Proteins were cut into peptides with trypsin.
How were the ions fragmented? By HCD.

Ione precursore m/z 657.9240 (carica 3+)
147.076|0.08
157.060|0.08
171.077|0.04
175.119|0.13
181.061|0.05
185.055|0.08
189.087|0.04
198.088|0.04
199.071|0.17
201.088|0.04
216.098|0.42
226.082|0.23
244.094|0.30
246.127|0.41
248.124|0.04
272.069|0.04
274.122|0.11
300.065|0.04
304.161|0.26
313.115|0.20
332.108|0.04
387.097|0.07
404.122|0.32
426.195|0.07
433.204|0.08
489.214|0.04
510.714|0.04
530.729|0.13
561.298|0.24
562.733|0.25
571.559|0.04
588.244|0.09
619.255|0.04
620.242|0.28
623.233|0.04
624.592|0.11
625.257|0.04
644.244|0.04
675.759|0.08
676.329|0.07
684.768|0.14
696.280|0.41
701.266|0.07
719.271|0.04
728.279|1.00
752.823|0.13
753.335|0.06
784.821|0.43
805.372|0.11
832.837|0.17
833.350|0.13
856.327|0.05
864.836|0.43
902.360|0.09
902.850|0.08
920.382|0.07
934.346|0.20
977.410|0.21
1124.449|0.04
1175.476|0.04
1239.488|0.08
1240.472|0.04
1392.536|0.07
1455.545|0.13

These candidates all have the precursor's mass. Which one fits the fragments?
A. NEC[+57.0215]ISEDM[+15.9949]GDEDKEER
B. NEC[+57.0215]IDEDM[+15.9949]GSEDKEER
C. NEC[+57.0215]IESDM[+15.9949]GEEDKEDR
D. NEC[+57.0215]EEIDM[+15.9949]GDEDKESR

A, namely NEC[+57.0215]ISEDM[+15.9949]GDEDKEER.

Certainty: very high
Ions assigned: y1 = 175.119, y2 = 304.161, y3 = 433.204, y4 = 561.298, y5 = 676.329, y6 = 805.372, y7 = 920.382, y8 = 977.410, y8++ = 489.214, y9 = 1124.449, y9++ = 562.733, y10 = 1239.488, y10++ = 620.242, y11++ = 684.768, y12 = 1455.545, y12++ = 728.279, y13++ = 784.821, y14++ = 864.836, b2 = 244.094, b3 = 404.122, y9-CH4SO++ = 530.729, y10-CH4SO = 1175.476, y10-CH4SO++ = 588.244, y11-H2O++ = 675.759, y12-CH4SO++ = 696.280, y12-H2O++ = 719.271, y13-CH4SO++ = 752.823, y14-CH4SO++ = 832.837, y14-NH3++ = 856.327, b2-H2O = 226.082, b3-NH3 = 387.097, a2 = 216.098, C[+57.0215]I-CO internal = 246.127, C[+57.0215]I internal = 274.122, SED internal = 332.108